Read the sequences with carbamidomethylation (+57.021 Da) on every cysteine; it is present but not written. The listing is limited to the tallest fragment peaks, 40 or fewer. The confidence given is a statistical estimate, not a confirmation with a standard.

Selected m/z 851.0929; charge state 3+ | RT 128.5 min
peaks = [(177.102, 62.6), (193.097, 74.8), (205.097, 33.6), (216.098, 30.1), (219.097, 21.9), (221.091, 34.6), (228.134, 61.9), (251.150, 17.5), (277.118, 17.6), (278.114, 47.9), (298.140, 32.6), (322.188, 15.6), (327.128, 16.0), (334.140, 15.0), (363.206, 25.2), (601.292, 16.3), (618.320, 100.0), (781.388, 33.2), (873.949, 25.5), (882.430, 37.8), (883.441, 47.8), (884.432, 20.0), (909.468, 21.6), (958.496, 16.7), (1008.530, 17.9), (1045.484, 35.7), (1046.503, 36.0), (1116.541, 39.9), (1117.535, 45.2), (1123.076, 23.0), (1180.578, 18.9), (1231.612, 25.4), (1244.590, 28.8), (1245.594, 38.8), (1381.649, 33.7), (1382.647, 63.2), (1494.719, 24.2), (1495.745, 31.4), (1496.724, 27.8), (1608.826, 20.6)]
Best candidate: APMALVELVDRPEITEAPAEEAAE, 45%; else anything else, 55%
Precursor neutral mass: 2550.257 Da
Peak assignments: 219.097: y2; 873.949: b16-H2O²⁺; 909.468: b17-H2O²⁺; 958.496: b18-NH3²⁺; 1123.076: b21-NH3²⁺; 1231.612: y23-H2O²⁺; 1494.719: y14-H2O

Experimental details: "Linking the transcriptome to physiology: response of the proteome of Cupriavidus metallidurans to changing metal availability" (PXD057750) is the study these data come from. The sample analysed here came from Cupriavidus metallidurans CH34. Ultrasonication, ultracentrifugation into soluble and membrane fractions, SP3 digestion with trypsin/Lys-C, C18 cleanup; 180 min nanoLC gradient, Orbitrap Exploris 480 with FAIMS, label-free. Recorded for this sample: medium: Tris-buffered mineral salt medium with sodium gluconate. Digestion protease: trypsin. Mass spectrometer Orbitrap Exploris 480, fragmentation HCD.